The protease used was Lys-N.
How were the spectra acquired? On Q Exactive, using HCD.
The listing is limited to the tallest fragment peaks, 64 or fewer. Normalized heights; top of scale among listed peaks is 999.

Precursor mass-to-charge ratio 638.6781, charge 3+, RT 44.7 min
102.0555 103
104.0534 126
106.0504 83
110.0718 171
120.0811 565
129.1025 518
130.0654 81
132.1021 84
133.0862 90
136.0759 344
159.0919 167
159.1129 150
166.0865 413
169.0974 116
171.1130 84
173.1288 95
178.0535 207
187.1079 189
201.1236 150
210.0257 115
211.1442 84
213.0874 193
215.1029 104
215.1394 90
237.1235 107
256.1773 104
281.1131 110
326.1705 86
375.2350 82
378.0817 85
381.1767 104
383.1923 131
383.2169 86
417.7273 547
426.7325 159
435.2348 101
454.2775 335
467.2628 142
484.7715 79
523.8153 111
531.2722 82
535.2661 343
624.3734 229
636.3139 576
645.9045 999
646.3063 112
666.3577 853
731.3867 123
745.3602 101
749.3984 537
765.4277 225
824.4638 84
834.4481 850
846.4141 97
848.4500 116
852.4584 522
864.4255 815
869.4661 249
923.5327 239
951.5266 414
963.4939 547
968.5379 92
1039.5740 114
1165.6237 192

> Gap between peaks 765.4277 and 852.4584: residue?
Gap 87.0307: serine (S), residue mass 87.0320.

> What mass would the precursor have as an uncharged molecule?
1913.012 Da. Working: subtract the proton mass 1.00728 from the m/z, then multiply by 3.

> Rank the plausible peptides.
RVPTPDVSVVDLTC(+57.02)RLS
P(correct): 0.99

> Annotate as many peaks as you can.
106.0504 (y1), 120.0811 (b2-NH3^2), 159.1129 (VS-CO internal), 169.0974 (VS-H2O internal), 187.1079 (VS internal), 201.1236 (y2-H2O), 213.0874 (PD internal), 215.1029 (DV internal), 215.1394 (LT internal), 256.1773 (b2), 375.2350 (y3), 383.2169 (b7^2), 417.7273 (b8-H2O^2), 426.7325 (b8^2), 454.2775 (b4), 467.2628 (b9-H2O^2), 531.2722 (LTC(+57.02)R internal), 535.2661 (y4), 636.3139 (y5), 666.3577 (b6), 731.3867 (y6-H2O), 749.3984 (y6), 765.4277 (b7), 824.4638 (a8), 834.4481 (b8-H2O), 846.4141 (y7-H2O), 848.4500 (b15^2), 852.4584 (b8), 864.4255 (y7), 923.5327 (a9), 951.5266 (b9), 963.4939 (y8), 1165.6237 (b11)

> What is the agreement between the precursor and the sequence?
Calculated m/z: 638.6753; error: +4.4 ppm.

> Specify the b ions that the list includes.
b2, b4, b6, b7, b8, b9, b11 and b15.